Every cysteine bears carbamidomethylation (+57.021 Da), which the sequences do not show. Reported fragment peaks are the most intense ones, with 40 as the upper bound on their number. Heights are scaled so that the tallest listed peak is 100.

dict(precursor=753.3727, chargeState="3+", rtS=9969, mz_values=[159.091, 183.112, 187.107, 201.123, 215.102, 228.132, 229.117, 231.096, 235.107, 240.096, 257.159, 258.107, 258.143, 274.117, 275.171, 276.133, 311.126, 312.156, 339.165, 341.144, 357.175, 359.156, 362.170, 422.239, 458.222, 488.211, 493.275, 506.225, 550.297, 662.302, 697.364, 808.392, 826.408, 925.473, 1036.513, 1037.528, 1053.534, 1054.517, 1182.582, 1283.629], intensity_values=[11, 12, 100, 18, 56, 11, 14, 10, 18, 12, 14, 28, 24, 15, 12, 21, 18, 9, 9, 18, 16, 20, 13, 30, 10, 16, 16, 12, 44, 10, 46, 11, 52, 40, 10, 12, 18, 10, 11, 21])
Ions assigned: 275.171 y2 | 422.239 y3 | 493.275 y4 | 550.297 y5 | 697.364 y6 | 826.408 y7 | 925.473 y8 | 1053.534 y9 | 1182.582 y10 | 1283.629 y11 | 215.102 b2 | 362.170 b3 | 506.225 b5 | 257.159 y2-H2O | 258.143 y2-NH3 | 808.392 y7-H2O | 1036.513 y9-NH3 | 488.211 b5-H2O | 187.107 a2 | 183.112 internal VT-H2O | 201.123 internal VT | 228.132 internal QV | 229.117 internal EV | 231.096 internal TE | 235.107 internal FS | 240.096 internal EQ-H2O | 258.107 internal EQ | 276.133 internal FQ | 339.165 internal EQV-H2O | 341.144 internal TEQ-H2O | 357.175 internal EQV | 359.156 internal TEQ | 458.222 internal VTEQ
Leading candidate: DVFSGIGAEVTEQVEFGAFQK (firm, 99%)
Modified residues: none; Chemical formula: C102H152N24O34; Explained intensity: 90%; Cleavages seen: 13 of 20; Observed mass: 2257.096 Da; Order taken from the database: D1-V2, S4-G5, I6-V10, Q20-K21

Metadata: Proteolysis was carried out with trypsin. Acquisition was done on Q Exactive.